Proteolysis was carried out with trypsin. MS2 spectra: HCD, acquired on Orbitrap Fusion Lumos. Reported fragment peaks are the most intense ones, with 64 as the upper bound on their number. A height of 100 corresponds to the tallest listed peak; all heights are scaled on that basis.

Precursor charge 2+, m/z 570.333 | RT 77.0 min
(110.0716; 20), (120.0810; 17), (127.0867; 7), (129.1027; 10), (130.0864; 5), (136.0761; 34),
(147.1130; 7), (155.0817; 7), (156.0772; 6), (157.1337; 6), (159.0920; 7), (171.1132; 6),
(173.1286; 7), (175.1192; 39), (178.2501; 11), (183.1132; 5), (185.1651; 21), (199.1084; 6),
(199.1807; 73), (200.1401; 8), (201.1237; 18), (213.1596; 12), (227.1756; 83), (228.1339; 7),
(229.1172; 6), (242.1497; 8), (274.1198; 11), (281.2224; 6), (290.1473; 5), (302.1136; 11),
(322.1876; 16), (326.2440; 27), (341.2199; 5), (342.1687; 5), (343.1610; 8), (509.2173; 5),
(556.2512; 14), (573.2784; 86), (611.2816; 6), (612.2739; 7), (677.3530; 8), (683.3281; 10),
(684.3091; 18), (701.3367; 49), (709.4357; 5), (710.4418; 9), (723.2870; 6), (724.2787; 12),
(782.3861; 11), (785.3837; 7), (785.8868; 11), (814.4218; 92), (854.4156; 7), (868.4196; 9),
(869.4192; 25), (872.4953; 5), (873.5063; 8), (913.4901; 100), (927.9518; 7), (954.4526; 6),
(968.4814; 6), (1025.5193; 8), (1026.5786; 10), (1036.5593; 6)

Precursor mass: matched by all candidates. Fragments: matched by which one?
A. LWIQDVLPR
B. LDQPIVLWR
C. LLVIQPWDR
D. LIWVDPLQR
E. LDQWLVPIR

Result: C, LLVIQPWDR.

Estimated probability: 99%
What each peak is:
- imm W, 159.09
- y1, 175.12
- int(LV-CO), 185.17
- a2, 199.18
- int(LV), 213.16
- b2, 227.18
- int(IQ), 242.15
- int(WD-CO), 274.12
- y2, 290.15
- int(WD), 302.11
- b3, 326.24
- int(VIQ), 341.22
- y5-H2O^2, 342.17
- y4-NH3, 556.25
- y4, 573.28
- y5-H2O, 683.33
- y5-NH3, 684.31
- y5, 701.34
- y6, 814.42
- y7, 913.49
- y8, 1026.58